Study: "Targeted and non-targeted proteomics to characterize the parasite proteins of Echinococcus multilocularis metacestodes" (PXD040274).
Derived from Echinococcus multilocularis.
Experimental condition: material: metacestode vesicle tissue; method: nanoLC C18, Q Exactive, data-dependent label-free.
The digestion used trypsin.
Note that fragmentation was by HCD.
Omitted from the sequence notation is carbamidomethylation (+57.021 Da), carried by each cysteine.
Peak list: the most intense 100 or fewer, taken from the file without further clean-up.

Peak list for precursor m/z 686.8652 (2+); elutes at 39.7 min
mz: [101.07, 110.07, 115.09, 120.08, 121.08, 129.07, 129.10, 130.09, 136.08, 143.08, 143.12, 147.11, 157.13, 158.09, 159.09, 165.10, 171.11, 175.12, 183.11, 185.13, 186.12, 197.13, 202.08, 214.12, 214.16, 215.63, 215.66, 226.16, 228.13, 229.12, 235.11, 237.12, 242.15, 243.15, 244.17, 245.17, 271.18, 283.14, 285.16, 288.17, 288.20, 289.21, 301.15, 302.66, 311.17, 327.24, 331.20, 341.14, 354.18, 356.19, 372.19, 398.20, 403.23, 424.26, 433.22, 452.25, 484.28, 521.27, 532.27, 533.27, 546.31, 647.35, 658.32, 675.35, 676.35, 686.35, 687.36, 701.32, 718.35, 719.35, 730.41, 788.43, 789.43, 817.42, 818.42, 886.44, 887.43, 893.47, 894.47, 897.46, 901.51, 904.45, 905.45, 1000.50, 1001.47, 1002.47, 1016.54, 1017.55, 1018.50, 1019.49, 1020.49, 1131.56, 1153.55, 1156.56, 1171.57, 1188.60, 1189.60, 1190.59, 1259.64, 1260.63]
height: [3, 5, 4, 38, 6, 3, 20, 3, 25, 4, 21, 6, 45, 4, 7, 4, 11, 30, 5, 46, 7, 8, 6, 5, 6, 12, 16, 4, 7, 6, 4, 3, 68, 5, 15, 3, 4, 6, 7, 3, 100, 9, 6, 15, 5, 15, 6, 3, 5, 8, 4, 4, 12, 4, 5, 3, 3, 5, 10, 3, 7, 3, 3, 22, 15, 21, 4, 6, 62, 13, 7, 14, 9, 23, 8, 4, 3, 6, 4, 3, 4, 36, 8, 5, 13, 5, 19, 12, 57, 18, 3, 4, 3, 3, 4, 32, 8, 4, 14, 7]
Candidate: IAGLNSVWEDLR
Confidence in the match: 0.99
Modified residues: none | Molecular formula: C61H97N17O19 | Calculated monoisotopic mass: 1371.7147 Da | Error: +0.9 ppm | Matched intensity: 63% | Backbone bonds with an ion: 11 of 11 | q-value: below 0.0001 | Neutral mass: 1371.716 Da | Order not shown by the fragments: none
Labelled peaks: 175.12 (y1), 288.20 (y2), 403.23 (y3), 532.27 (y4), 718.35 (y5), 817.42 (y6), 904.45 (y7), 1018.50 (y8), 1188.60 (y10), 1259.64 (y11), 185.13 (b2), 242.15 (b3), 158.09 (y1-NH3), 271.18 (y2-NH3), 701.32 (y5-NH3), 886.44 (y7-H2O), 887.43 (y7-NH3), 1001.47 (y8-NH3), 1171.57 (y10-NH3), 452.25 (b5-NH3), 157.13 (a2), 214.16 (a3), 101.07 (int AG-CO), 129.07 (int AG), 143.12 (int GL-CO), 171.11 (int GL), 202.08 (int NS), 228.13 (int LN), 229.12 (int DL), 285.16 (int GLN), 301.15 (int NSV), 356.19 (int AGLN), 372.19 (int GLNS), 159.09 (W immonium), 243.15 (b3 M+1), 289.21 (y2 M+1), 719.35 (y5 M+1), 818.42 (y6 M+1), 905.45 (y7 M+1), 1002.47 (y8-NH3 M+1), 1019.49 (y8 M+1), 1020.49 (y8 M+2), 1189.60 (y10 M+1), 1190.59 (y10 M+2), 1260.63 (y11 M+1)
Likely also present: RFEIELLDFYGKDVSPK, 3+, precursor 686.03. Ions: 147.11 (y1), 244.17 (y2), 331.20 (y3), 433.22 (b3), 546.31 (b4), 675.35 (b5), 730.41 (y7), 788.43 (b6), 893.47 (y8), 901.51 (b7), 1016.54 (b8)